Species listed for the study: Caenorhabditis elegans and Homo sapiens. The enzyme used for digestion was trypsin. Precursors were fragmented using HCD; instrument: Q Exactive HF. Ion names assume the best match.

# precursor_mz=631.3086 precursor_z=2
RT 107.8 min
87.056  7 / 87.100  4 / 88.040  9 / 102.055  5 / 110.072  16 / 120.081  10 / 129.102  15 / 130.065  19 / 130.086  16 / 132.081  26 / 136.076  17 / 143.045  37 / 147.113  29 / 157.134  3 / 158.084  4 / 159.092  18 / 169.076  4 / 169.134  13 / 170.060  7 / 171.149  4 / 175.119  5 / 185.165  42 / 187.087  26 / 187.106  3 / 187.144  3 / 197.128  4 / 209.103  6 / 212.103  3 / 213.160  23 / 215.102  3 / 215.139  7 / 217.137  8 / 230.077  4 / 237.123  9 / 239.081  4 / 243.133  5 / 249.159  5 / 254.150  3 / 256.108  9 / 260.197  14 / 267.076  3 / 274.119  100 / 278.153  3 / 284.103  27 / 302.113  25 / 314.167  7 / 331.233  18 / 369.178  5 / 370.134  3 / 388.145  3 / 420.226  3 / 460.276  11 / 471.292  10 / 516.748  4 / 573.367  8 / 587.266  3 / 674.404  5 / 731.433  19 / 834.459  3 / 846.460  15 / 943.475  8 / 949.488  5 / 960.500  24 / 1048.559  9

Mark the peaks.
- 87.056: Imm-N
- 88.040: a1+
- 102.055: Imm-E
- 129.102: y1-H2O+
- 130.086: y1-NH3+
- 147.113: y1+
- 159.092: Imm-W
- 187.144: internal-TL-CO
- 197.128: internal-TL-H2O
- 215.139: internal-TL
- 230.077: internal-ND
- 243.133: internal-LE
- 260.197: y2+
- 274.119: a2+
- 284.103: b2-H2O+
- 302.113: b2+
- 331.233: y3+
- 388.145: internal-NDGT
- 460.276: y4+
- 674.404: y6+
- 731.433: y7+
- 846.460: y8+
- 943.475: y9-NH3+
- 960.500: y9+

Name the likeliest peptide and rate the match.
DWNDGTLEALK
Confidence: 99%
Also possible: none

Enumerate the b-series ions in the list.
b2.

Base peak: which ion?
Ion a2+ is the peak at m/z 274.119: the first 2 residues (DW), charge 1+, minus CO.

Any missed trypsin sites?
Missed sites: 0.